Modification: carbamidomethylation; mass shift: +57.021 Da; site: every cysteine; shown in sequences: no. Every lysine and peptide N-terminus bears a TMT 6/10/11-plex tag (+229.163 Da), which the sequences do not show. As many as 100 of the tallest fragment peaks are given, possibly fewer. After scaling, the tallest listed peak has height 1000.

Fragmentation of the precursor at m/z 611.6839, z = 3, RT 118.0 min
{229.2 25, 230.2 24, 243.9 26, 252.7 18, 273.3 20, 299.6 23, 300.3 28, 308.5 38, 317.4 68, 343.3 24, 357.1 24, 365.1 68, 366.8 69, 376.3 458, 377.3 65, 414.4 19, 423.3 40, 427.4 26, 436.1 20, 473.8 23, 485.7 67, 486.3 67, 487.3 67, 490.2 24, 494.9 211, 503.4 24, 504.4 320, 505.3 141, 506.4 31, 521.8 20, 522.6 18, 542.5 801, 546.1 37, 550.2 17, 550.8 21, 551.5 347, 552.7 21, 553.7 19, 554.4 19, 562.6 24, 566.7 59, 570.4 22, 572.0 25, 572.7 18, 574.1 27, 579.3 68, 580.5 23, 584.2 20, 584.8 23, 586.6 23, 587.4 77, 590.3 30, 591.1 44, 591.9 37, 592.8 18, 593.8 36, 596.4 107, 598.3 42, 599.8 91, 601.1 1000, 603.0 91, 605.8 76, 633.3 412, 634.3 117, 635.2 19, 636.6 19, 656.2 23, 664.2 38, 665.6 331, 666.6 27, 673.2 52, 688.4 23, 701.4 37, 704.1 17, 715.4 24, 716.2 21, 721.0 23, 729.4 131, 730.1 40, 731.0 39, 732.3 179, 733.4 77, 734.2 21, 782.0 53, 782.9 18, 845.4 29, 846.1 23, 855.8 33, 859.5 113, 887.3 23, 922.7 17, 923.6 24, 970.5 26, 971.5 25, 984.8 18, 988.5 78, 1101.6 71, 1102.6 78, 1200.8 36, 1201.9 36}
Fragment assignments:
- 601.1: b8++
- 542.5: b7-H2O++
- 376.3: y1
- 633.3: y3
- 551.5: b7++
- 665.6: b9++
- 504.4: y2
- 494.9: b6++
- 732.3: y4
- 505.3: y2 13C
- 729.4: b10++
- 634.3: y3 13C
- 859.5: a5
- 988.5: b6
- 733.4: y4 13C
- 1101.6: b7
- 487.3: y2-NH3
- 377.3: y1 13C
- 701.4: b4
- 1200.8: b8
- 845.4: y5
- 970.5: b6-H2O
- 343.3: b1
- 715.4: y4-NH3
- 473.8: y6++
Likeliest peptide: LPNM[Oxidation]WTLVEQK
Confidence in the match: 99%
Modifications: oxidation on M4
Chemical formula: C78[13C]8H139N17[15N]2O22S
Theoretical neutral mass: 1832.0272 Da
Share of listed intensity explained: 66%
Protein match: CRE-TAG-53 protein (PAPYR_2922, A0ABQ8UND7)
Location: 18-28
Species: Paratrimastix pyriformis
Stretches of unproven order: P2-M4

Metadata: The analysed material came from Paratrimastix pyriformis. Sample conditions: material: cells; tmt channels: differential centrifugation subcellular fractions (LOPIT). Digestion of the proteins employed trypsin. MS/MS on Orbitrap Fusion, fragmentation by CID. The fragment scans are low resolution (about ±0.5 m/z).